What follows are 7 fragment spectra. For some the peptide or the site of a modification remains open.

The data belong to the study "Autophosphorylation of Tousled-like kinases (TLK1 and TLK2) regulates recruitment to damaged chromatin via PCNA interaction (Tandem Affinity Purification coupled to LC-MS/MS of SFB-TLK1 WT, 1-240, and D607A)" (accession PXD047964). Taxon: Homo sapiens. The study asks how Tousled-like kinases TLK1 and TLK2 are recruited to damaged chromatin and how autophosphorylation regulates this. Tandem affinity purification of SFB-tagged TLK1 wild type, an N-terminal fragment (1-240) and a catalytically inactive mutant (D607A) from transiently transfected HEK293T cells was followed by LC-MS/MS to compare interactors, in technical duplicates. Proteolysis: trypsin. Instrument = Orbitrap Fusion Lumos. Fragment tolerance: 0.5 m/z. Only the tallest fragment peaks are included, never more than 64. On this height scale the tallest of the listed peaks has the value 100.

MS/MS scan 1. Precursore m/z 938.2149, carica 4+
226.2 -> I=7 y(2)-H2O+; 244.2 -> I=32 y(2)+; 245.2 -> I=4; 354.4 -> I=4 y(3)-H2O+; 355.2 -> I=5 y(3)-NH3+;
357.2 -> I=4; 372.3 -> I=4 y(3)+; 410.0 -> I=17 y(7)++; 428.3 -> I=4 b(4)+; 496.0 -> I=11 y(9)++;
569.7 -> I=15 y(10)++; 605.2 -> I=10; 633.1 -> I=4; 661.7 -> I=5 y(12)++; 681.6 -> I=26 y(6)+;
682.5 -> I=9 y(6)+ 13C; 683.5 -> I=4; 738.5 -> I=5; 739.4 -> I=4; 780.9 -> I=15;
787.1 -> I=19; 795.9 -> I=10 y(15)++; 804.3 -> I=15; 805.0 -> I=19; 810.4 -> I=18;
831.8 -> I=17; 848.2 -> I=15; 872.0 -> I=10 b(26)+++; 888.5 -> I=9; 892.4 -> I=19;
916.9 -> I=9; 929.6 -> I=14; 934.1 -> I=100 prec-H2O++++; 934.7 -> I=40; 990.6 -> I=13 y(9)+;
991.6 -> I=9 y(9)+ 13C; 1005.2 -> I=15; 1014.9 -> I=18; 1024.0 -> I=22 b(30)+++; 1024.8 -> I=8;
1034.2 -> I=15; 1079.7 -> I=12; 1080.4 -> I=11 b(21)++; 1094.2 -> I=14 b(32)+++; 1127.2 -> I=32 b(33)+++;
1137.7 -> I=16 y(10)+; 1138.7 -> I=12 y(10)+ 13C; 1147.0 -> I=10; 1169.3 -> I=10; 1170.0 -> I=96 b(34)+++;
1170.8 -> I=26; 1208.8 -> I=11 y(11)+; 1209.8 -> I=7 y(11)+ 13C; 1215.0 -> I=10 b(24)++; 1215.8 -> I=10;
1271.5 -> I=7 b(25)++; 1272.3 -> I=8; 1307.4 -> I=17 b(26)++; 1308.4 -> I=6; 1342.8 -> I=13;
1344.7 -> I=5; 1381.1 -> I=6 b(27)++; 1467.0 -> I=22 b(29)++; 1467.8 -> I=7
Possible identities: {"SPQN(+0.98)SHSHSTPSSSVRPNSPSPTALAFGDHPIVQPK": "weak, 50%", "SPQNSHSHSTPSSSVRPN(+0.98)SPSPTALAFGDHPIVQPK": "very weak, 10%", "SPQ(+0.98)NSHSHSTPSSSVRPNSPSPTALAFGDHPIVQPK": "very weak, 10%"}
Measured neutral mass: 3748.830 Da

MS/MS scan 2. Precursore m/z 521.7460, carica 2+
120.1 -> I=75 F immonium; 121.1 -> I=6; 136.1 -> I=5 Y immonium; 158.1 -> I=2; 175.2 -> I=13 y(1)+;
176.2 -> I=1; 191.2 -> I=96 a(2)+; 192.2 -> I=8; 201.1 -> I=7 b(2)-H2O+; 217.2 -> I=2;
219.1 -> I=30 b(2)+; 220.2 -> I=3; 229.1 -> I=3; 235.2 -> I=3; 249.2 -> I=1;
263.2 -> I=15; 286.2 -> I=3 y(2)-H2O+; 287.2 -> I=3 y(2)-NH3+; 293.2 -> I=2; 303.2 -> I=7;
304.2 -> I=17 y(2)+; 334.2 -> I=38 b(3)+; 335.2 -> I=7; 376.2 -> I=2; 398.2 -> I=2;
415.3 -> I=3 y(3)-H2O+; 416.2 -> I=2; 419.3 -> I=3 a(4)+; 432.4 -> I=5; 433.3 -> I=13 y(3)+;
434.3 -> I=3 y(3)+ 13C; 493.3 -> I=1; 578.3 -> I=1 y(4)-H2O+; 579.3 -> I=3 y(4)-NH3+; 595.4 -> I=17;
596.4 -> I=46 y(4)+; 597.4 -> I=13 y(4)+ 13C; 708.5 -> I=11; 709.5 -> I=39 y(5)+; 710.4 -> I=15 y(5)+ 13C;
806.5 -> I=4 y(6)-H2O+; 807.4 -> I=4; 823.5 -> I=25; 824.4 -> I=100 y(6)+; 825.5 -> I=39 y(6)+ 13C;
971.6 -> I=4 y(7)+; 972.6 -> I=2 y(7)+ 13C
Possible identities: {"AFDLYEQ(+0.98)R": "very strong, 98%"}
Share of listed intensity explained: 82% | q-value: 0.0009 | Measured neutral mass: 1041.477 Da | Order not shown by the fragments: none

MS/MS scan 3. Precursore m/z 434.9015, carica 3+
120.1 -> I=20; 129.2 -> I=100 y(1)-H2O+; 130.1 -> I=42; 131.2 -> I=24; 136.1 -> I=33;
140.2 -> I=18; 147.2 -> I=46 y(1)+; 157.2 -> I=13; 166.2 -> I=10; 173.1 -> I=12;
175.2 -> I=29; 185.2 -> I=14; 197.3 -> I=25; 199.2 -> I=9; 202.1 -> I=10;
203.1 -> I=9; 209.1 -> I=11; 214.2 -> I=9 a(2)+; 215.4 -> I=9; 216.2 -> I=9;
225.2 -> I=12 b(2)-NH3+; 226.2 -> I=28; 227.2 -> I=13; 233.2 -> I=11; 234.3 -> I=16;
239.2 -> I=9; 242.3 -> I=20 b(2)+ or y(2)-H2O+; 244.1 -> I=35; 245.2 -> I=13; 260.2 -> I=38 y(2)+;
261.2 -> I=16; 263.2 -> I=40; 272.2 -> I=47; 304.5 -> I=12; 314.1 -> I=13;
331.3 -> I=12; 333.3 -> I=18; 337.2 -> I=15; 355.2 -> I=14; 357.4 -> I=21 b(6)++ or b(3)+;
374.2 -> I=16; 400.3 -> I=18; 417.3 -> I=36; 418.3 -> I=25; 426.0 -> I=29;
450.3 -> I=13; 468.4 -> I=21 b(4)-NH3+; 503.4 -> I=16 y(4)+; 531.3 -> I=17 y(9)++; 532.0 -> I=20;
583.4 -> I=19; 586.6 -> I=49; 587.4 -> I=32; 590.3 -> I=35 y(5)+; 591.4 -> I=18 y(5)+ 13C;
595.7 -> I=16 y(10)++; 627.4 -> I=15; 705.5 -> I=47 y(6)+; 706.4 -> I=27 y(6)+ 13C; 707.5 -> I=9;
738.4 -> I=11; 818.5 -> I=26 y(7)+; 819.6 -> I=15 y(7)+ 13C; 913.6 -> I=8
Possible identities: {"IQDKLN(+0.98)SNELK": "strong, 90%", "IQDKLNSN(+0.98)ELK": "very weak, 5%"}
Share of listed intensity explained: 35% | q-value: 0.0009 | Measured neutral mass: 1301.683 Da | Order not shown by the fragments: D3-K4, N8-E9

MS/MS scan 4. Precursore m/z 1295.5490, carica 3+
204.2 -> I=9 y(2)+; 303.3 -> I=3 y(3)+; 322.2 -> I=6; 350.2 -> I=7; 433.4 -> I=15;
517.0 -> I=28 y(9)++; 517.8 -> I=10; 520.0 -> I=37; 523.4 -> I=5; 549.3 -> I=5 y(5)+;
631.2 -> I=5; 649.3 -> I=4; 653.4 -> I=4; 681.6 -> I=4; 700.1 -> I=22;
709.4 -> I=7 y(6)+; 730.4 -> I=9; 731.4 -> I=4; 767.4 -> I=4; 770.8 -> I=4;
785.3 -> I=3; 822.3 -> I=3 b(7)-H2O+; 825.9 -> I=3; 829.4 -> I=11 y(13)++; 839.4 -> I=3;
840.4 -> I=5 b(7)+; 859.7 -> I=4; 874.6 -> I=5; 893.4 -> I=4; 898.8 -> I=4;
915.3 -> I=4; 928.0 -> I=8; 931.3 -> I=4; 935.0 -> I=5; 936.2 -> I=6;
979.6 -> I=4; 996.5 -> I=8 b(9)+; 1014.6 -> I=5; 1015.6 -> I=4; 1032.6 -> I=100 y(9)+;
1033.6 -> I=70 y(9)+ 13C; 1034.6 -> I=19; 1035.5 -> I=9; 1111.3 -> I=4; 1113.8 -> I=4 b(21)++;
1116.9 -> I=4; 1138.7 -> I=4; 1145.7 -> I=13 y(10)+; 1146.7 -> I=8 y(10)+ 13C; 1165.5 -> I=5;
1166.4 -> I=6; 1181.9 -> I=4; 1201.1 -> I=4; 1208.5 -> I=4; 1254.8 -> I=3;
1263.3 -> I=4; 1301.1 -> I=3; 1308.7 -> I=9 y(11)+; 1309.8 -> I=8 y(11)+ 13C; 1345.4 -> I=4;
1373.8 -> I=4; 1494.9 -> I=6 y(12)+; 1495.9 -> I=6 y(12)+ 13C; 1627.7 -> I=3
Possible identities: {"IMDDDSYGVDGM(+15.99)DLT(+79.97)SQGAGTYWYLPPEC(+57.02)FVVGK selected as M+2": "weak, 60%", "IMDDDSYGVDGM(+15.99)DLTS(+79.97)QGAGTYWYLPPEC(+57.02)FVVGK selected as M+2": "very weak, 20%", "IMDDDSYGVDGM(+15.99)DLTSQGAGT(+79.97)YWYLPPEC(+57.02)FVVGK selected as M+2": "very weak, 10%"}
Measured neutral mass: 3883.625 Da (M+2 peak)

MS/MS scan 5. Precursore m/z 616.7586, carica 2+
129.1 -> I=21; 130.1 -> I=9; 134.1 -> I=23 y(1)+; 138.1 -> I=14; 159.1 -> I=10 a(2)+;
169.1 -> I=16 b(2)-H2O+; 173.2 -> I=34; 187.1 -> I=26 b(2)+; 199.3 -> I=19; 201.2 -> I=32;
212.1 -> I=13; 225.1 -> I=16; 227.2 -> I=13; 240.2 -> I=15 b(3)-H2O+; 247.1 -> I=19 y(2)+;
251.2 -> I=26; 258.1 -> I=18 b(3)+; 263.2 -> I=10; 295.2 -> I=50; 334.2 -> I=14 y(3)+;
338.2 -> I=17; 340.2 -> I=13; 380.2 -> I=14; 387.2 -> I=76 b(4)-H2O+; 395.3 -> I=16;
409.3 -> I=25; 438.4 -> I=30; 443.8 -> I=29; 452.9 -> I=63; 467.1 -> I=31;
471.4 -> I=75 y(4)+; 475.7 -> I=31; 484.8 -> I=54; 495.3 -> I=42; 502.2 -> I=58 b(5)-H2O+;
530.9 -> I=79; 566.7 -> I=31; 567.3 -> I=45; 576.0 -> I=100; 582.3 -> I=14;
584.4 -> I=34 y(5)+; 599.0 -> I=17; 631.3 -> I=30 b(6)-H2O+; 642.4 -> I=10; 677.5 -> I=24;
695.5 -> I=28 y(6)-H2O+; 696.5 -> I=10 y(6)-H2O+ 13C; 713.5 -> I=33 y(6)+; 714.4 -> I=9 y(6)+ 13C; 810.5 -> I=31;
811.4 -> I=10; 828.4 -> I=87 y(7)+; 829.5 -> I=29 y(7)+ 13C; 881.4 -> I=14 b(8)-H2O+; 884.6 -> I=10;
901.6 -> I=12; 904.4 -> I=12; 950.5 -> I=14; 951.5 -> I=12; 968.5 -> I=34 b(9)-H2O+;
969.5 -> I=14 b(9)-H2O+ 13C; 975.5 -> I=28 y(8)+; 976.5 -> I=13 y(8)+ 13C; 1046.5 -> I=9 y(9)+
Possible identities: {"EGAM(+15.99)DELHSLD": "very strong, 99%"}
Share of listed intensity explained: 41% | Measured neutral mass: 1231.503 Da | Peptide ends: one end was not made by the enzyme | Order not shown by the fragments: E1-G2

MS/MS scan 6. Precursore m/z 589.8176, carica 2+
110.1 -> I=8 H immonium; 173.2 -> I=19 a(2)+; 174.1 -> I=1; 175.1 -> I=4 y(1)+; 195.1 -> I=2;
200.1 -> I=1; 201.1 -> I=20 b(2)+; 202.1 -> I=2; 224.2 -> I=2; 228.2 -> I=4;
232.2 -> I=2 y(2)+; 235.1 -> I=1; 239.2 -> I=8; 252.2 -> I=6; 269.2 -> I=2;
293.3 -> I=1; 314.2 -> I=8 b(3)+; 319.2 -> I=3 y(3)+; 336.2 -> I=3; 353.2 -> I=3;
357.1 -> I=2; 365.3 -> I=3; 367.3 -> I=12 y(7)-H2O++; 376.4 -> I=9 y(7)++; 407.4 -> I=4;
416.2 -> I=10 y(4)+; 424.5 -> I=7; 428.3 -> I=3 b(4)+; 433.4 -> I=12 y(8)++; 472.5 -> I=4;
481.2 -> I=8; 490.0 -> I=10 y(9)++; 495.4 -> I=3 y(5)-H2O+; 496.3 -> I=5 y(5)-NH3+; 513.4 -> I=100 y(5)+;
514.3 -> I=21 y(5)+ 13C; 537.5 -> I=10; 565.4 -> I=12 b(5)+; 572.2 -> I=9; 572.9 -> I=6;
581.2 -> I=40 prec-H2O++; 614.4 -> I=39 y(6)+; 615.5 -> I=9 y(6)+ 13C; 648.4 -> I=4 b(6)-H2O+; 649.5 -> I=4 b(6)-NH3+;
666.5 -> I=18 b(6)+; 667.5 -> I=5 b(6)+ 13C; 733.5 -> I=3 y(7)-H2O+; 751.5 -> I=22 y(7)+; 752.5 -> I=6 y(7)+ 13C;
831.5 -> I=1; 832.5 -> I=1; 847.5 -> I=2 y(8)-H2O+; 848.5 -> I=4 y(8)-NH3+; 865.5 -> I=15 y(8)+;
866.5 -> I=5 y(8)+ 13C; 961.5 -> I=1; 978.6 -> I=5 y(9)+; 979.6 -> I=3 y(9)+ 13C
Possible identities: {"SLLNHTPPSGR": "very strong, 99%"}
Share of listed intensity explained: 82% | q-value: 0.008 | Measured neutral mass: 1177.621 Da | Order not shown by the fragments: S1-L2

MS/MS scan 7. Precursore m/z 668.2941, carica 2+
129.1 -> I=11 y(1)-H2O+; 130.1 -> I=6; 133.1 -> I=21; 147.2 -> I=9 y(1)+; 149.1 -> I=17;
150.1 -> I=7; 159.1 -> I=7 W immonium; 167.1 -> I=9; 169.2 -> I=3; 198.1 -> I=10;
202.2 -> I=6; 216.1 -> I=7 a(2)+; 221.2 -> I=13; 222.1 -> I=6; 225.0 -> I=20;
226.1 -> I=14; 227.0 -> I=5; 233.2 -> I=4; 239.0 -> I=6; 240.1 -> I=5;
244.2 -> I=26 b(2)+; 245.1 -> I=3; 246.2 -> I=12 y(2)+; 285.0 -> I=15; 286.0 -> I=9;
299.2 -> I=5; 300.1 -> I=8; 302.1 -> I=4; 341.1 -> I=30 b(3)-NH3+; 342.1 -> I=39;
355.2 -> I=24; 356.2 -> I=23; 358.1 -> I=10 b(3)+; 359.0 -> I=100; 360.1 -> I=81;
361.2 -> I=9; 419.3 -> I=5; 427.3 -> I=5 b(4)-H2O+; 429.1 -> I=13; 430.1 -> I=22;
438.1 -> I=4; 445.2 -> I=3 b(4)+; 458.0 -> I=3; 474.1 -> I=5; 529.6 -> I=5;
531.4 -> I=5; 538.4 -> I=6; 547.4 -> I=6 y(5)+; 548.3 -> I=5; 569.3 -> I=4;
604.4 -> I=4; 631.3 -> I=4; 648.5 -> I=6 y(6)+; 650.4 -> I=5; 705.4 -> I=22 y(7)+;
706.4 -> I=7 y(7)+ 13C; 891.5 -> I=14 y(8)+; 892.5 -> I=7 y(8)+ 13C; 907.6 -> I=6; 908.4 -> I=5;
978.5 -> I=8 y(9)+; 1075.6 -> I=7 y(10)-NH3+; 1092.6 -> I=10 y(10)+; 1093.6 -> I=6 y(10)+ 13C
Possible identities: {"N(+0.98)QNSWGTGEDVK": "moderate, 75%", "NQ(+0.98)NSWGTGEDVK": "very weak, 25%"}
Measured neutral mass: 1334.574 Da